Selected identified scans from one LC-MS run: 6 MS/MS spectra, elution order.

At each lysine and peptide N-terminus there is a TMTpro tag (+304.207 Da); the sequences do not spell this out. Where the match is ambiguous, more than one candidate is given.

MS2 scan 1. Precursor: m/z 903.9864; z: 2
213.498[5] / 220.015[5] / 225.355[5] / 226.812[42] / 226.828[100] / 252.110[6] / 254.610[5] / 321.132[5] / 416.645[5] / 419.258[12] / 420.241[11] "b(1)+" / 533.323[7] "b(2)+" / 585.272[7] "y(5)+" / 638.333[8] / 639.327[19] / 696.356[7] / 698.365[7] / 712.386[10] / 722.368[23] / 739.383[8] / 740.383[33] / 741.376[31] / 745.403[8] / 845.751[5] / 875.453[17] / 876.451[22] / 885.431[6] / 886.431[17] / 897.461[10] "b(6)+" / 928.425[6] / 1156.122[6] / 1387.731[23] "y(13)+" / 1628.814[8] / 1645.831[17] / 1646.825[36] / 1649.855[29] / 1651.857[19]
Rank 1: DLGGSYVLIGHSER
Estimated confidence: 0.90

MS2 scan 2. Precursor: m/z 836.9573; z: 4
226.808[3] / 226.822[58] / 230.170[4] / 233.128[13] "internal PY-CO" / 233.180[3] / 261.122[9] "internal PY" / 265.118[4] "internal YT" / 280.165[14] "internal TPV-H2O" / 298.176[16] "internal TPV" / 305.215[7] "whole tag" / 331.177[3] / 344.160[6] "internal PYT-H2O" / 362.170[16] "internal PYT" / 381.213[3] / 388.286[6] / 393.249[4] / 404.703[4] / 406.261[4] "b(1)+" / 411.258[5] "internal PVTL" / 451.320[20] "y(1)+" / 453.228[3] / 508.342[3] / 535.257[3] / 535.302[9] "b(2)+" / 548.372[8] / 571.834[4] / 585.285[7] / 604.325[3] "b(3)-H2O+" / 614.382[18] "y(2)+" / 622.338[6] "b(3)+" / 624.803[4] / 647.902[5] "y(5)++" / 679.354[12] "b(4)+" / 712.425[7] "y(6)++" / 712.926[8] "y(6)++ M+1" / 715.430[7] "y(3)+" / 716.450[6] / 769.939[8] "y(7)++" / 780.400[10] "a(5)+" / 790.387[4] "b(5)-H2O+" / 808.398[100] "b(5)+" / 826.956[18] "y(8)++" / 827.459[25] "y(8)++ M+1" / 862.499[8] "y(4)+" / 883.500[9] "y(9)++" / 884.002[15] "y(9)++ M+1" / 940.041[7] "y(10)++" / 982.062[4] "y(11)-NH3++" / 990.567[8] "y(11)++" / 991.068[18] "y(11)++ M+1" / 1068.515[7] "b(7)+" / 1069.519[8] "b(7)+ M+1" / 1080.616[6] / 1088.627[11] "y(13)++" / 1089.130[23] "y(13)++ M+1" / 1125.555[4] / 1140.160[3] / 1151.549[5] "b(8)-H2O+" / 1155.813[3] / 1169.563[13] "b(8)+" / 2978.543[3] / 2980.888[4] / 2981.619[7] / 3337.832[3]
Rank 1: TESGEPYTPVTLLNDEKFTYK
Estimated confidence: 0.99

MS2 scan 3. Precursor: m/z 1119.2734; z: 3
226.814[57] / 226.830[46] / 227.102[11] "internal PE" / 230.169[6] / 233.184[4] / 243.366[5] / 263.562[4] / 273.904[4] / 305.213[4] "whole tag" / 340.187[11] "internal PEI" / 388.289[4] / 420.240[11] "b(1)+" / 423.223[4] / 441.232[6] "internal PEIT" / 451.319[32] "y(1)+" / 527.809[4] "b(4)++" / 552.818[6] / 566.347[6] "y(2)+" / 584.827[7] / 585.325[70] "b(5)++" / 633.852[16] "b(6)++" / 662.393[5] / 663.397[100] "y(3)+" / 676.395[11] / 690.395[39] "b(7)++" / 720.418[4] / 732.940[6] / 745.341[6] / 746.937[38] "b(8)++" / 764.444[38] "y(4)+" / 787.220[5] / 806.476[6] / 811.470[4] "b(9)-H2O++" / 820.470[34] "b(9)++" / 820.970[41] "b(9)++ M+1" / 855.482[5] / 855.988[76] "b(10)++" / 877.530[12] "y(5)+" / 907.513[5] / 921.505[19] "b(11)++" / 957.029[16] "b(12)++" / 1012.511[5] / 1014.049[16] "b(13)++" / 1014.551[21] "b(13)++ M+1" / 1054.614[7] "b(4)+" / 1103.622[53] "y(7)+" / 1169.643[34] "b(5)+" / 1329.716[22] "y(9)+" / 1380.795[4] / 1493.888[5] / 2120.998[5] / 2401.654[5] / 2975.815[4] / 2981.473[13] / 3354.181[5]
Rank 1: DMAKDPIIFAMANPEPEITPDK
Estimated confidence: 0.99

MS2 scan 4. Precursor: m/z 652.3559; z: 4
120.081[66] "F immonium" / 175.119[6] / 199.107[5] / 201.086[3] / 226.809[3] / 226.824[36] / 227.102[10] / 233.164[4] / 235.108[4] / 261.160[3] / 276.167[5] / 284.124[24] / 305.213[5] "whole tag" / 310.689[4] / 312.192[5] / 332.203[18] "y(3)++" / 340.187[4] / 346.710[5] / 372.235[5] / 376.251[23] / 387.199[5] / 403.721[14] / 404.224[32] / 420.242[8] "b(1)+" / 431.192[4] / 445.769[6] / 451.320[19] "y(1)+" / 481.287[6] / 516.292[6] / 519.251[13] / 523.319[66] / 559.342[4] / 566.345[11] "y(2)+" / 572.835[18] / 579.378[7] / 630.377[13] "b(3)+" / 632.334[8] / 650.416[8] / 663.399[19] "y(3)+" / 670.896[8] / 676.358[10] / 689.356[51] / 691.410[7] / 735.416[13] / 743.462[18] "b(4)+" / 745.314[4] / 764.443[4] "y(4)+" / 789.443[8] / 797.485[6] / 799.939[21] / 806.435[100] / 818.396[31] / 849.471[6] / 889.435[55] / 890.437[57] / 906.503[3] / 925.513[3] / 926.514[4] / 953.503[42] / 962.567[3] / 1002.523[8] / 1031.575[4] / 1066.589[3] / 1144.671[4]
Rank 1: DPIIFAMANPEPEITPDK
Estimated confidence: 0.90
Likely co-fragmented peptide: AFPADFIAEGLDQTR [z=3] - 175.119 = y(1)+, 276.167 = y(2)+, 404.224 = y(3)+, 519.251 = y(4)+, 523.319 = b(2)+, 632.334 = y(5)+, 689.356 = y(6)+, 691.410 = b(4)+, 806.435 = b(5)+, 818.396 = y(7)+, 889.435 = y(8)+, 953.503 = b(6)+, 1002.523 = y(9)+, 1066.589 = b(7)+

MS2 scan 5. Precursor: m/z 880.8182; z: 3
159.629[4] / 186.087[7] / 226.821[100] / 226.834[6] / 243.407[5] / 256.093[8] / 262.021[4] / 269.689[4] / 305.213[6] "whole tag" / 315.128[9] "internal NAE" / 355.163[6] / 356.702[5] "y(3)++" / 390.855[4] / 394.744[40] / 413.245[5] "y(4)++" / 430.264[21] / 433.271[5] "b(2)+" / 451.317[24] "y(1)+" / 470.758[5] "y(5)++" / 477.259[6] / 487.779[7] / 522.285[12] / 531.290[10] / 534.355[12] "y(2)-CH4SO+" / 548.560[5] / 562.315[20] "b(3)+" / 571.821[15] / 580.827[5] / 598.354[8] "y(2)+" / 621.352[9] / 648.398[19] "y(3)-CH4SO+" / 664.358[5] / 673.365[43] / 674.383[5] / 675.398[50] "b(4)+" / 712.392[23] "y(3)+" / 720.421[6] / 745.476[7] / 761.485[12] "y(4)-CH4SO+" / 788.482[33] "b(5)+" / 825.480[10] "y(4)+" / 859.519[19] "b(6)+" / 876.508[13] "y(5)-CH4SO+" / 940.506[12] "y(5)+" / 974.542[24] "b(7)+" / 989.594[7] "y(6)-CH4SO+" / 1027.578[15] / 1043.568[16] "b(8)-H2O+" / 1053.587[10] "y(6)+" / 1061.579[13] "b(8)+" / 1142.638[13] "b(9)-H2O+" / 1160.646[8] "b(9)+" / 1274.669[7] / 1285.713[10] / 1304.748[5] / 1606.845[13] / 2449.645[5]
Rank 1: GAELLADSVNAELLDLNM(ox)K
Estimated confidence: 0.99

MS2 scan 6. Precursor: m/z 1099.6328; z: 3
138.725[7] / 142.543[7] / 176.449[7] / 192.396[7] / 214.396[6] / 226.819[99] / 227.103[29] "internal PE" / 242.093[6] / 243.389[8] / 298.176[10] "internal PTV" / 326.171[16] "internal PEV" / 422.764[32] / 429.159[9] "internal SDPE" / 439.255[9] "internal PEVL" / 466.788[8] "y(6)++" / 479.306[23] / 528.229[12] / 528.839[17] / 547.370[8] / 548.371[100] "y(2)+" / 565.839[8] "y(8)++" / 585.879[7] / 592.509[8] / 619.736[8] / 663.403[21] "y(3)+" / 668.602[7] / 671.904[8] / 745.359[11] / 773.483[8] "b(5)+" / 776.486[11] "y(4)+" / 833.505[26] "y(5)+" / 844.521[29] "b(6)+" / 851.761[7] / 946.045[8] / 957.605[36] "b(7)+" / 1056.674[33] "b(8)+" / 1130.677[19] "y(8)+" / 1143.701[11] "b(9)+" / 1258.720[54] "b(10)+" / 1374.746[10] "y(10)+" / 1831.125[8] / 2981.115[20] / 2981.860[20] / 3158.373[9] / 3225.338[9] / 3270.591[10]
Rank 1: VGIAQAIVSDPEVLILDEPTVGLDPK
Estimated confidence: 0.99

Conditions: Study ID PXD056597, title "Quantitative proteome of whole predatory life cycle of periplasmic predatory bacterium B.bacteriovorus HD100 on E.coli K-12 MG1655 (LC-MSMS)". The sample analysed here came from Bdellovibrio bacteriovorus HD100. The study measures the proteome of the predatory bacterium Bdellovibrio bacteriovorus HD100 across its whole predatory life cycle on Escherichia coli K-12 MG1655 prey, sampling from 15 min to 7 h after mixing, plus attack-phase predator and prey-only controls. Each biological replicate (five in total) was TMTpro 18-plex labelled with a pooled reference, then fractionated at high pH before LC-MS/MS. Conditions of this sample: strain: HD100 and K-12 MG1655; material: cell pellet; genotype: wild type; medium: Ca/HEPES buffer. Digestion: trypsin. Data acquired on Orbitrap Fusion Lumos.